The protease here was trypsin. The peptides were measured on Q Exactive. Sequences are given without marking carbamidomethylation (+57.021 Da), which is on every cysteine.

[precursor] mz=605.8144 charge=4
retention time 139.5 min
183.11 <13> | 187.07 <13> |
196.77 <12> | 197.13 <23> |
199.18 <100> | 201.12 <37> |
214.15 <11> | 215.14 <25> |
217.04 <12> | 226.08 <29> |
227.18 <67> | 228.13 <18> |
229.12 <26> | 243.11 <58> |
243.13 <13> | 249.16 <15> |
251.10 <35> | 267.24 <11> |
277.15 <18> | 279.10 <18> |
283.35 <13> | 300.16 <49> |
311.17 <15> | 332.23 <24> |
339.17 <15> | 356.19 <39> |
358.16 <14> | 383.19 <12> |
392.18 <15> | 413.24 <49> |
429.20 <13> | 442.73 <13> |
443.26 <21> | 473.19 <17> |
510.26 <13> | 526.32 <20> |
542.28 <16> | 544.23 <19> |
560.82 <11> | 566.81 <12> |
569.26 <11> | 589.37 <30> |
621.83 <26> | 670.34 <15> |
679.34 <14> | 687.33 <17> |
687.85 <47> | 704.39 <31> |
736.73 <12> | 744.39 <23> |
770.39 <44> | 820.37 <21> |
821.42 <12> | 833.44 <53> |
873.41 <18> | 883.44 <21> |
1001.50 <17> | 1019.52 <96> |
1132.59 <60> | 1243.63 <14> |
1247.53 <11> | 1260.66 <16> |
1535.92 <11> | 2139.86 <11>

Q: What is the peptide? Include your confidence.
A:
1. LLADLEDYLNQLWEDKEGKK | 99%

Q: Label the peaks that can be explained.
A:
187.07  internal-AD
197.13  y5+++
199.18  a2+
201.12  internal-DL-CO
215.14  internal-LE-CO
227.18  b2+
228.13  internal-LN
229.12  internal-DL
243.11  internal-NQ
243.13  internal-LE
249.16  internal-YL-CO
251.10  internal-DY-CO
277.15  internal-YL
279.10  internal-DY
300.16  internal-LAD
332.23  y3+
356.19  internal-LNQ
358.16  internal-DLE
392.18  internal-DYL
413.24  b4+
429.20  internal-ADLE
443.26  y4-H2O+
473.19  internal-DLED
510.26  y8++
526.32  b5+
566.81  y9++
589.37  y5+
621.83  y10-H2O++
679.34  y11-NH3++
687.85  y11++
704.39  y6+
744.39  y12++
770.39  b7+
833.44  y7+
883.44  y14++
1001.50  y8-H2O+
1019.52  y8+
1132.59  y9+
1243.63  y10-NH3+
1260.66  y10+